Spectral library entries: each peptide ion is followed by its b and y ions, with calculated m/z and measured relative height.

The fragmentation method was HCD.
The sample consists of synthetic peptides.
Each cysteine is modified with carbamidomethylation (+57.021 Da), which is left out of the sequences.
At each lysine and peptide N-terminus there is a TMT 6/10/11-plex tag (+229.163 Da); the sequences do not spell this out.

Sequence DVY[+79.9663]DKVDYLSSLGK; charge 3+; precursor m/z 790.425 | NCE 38
345.197 45 b1
376.276 31 y1
417.268 4 y6++
433.297 55 y2
444.266 14 b2
546.381 21 y3
580.294 13 b5++
629.828 11 b6++
633.413 27 y4
687.341 100 b7++
720.445 48 y5
768.873 19 b8++
784.477 27 y10++
802.322 41 b4
825.415 12 b9++
833.529 16 y6
996.593 37 y7
1013.039 3 y13++
1111.620 10 y8
1210.688 5 y9

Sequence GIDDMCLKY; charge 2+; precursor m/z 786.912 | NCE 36
287.192 25 b1
400.276 21 b2
515.303 65 b3
539.339 35 y2
630.330 100 b4
652.423 20 y3
696.375 36 b8++
761.370 27 b5
812.454 25 y4
921.401 42 b6
943.494 58 y5
1034.485 30 b7
1058.521 44 y6
1173.548 23 y7

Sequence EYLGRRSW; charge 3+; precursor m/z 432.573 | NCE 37
205.097 11 y1
292.129 3 y2
359.213 82 b1
387.722 3 y6++
424.745 7 b5++
448.230 6 y3
469.254 15 y7++
502.796 5 b6++
522.276 100 b2
546.312 6 b7++
635.360 8 b3
692.382 6 b4
848.483 3 b5
937.500 2 y7

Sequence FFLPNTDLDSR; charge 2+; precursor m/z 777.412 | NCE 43
175.119 14 y1
262.151 100 y2
377.178 3 y3
377.239 43 b1
490.262 14 y4
524.307 44 b2
605.289 2 y5
637.391 23 b3
706.337 1 y6
848.487 2 b5
917.432 9 y8
1030.516 2 y9
1064.561 2 b7
1177.585 3 y10

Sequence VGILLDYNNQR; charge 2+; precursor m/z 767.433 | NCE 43
175.119 50 y1
303.178 11 y2
329.239 37 b1
386.260 68 b2
417.220 10 y3
499.344 63 b3
531.263 7 y4
612.428 49 b4
694.327 100 y5
725.512 12 b5
809.354 10 y6
840.539 52 b6
922.438 6 y7
1035.522 9 y8
1148.606 4 y9
1205.627 15 y10

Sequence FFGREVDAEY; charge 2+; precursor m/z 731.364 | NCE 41
182.081 22 y1
377.239 38 b1
433.740 18 b5++
524.307 32 b2
540.787 100 b7++
576.306 5 b8++
581.328 28 b3
640.827 7 b9++
866.472 5 b5
938.421 4 y8
1080.568 15 b7
1085.490 15 y9

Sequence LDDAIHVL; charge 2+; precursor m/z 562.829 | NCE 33
231.170 4 y2
368.229 10 y3
447.748 100 b6++
458.281 3 b2
497.282 16 b7++
573.308 8 b3
644.345 17 b4
757.429 60 b5
894.488 3 b6

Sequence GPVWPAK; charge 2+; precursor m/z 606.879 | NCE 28
287.192 26 b1
365.726 4 y4++
376.276 14 y1
384.244 2 b2
447.313 3 y2
463.787 7 y6++
483.313 30 b3
544.366 100 y3
669.392 72 b4
730.445 32 y4
829.513 2 y5
837.482 8 b6
926.566 23 y6

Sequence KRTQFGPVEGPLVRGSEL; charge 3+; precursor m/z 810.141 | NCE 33
588.866 25 b6++
751.448 100 b9++
779.959 75 b10++
885.027 25 b12++
927.526 50 y9

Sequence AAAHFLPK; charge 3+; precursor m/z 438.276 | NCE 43
237.168 6 y2++
290.674 23 b4++
301.207 12 b1
372.244 45 b2
376.276 27 y1
443.282 100 b3
473.328 37 y2
580.340 11 b4
586.413 1 y3

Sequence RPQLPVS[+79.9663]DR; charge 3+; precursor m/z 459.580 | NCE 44
175.119 100 y1
193.639 7 b1++
242.166 3 b2++
290.146 7 y2
306.195 28 b3++
327.136 1 y5++
362.737 24 b4++
386.271 6 b1
411.263 20 b5++
460.798 6 b6++
483.324 41 b2
611.383 6 b3
724.467 4 b4

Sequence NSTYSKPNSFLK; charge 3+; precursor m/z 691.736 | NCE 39
344.213 51 b1
376.276 94 y1
431.245 28 b2
489.360 48 y2
532.293 37 b3
570.327 82 b6++
636.428 25 y3
646.411 10 y7++
675.875 21 b8++
689.927 18 y8++
695.356 29 b4
719.391 18 b9++
723.460 62 y4
771.458 12 y9++
782.388 20 b5
792.925 23 b10++
821.982 10 y10++
837.503 12 y5
849.467 15 b11++
865.498 14 y11++
934.556 100 y6
1139.646 5 b6